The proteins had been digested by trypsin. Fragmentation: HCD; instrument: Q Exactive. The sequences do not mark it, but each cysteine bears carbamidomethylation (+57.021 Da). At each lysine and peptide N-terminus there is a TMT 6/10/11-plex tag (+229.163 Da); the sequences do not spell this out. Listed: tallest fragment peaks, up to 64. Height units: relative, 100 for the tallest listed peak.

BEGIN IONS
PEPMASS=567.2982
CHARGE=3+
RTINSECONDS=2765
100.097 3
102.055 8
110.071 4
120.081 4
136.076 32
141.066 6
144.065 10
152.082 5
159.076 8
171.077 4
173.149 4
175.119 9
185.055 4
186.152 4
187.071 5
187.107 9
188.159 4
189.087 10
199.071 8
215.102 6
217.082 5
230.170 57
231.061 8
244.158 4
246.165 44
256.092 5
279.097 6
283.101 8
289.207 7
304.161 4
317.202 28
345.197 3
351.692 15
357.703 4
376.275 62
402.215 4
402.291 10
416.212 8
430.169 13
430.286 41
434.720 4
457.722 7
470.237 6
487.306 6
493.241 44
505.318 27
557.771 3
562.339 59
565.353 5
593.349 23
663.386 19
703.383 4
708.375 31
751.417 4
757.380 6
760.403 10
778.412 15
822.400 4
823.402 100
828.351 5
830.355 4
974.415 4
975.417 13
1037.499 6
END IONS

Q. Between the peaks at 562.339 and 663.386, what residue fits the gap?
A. The residue matching the gap of 101.047 is threonine (T), residue mass 101.048.

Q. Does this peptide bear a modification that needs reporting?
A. Nope.

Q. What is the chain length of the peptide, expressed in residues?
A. The peptide has 11 residues.

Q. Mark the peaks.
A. {"y1": 376.275, "y2": 505.318, "y3": 562.339, "y4": 663.386, "y5": 778.412, "b1": 317.202, "b2": 430.286, "b3": 593.349, "b4": 708.375, "b5": 823.402, "b7": 1037.499, "y2-H2O": 487.306, "y2-H2O++": 244.158, "y5-H2O": 760.403, "a1": 289.207, "a2": 402.291, "a3": 565.353, "int(TG-H2O)": 141.066, "int(TG)": 159.076, "int(GE)": 187.071, "int(DV-CO)": 187.107, "int(DT-CO)": 189.087, "int(DT-H2O)": 199.071, "int(DV)": 215.102, "int(DT)": 217.082, "int(DD)": 231.061, "int(YD)": 279.097, "imm(E)": 102.055, "imm(Y)": 136.076, "intact tag": 230.170}

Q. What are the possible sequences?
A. SLYDDVDTGEK
Estimated confidence: 0.99

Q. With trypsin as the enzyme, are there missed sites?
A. No site was missed.